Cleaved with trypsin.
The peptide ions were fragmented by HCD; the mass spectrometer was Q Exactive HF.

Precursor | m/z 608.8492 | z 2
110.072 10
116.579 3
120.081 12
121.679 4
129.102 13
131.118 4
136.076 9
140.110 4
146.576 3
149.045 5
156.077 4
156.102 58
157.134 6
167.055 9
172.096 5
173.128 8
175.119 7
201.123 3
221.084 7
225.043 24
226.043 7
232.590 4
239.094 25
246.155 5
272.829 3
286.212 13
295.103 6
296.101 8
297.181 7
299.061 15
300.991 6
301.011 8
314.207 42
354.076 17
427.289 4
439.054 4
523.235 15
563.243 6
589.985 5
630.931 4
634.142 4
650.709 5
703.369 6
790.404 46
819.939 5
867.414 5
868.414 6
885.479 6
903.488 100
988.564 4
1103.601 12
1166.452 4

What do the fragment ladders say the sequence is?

Precursor m/z 608.8492 at 2+ works out to 1215.684 Da neutral mass.

y ions, from the C-terminus, starting at water plus a proton (19.018):
y1 175.119: +156.101 = R
y2 246.155: +71.036 = A
y 703.369: +457.214 = a gap, not read here
y 790.404: +87.035 = S
y 903.488: +113.084 = L/I
y 1103.601: +200.113 = a gap, perhaps L/I + S, or T + V
What remains between the final y ion and the whole peptide (MH+)? 113.09 = L/I

For the b series, read from the N-terminus and start from a proton (1.007):
b 314.207: +313.200 = a gap, not read here
b 427.289: +113.082 = L/I

Reading, N- to C-terminus: L(200.113 Da)LS(457.214 Da)AR (unresolved stretches are given as masses). Mass does not tell L from I, so L stands for either.

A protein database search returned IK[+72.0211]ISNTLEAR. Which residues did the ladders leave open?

K[+72.0211] weighs 200.116, for the gap of 200.113.
NTLE weighs 457.217, for the gap of 457.214.
The whole peptide comes to 1215.682 Da, against 1215.684 measured.

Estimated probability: 90%
Peaks accounted for: 173.128 is internal IS-CO, 175.119 is y1+, 201.123 is internal IS, 246.155 is y2+, 286.212 is a2+, 297.181 is b2-NH3+, 314.207 is b2+, 427.289 is b3+, 703.369 is y6+, 790.404 is y7+, 885.479 is y8-H2O+, 903.488 is y8+, 1103.601 is y9+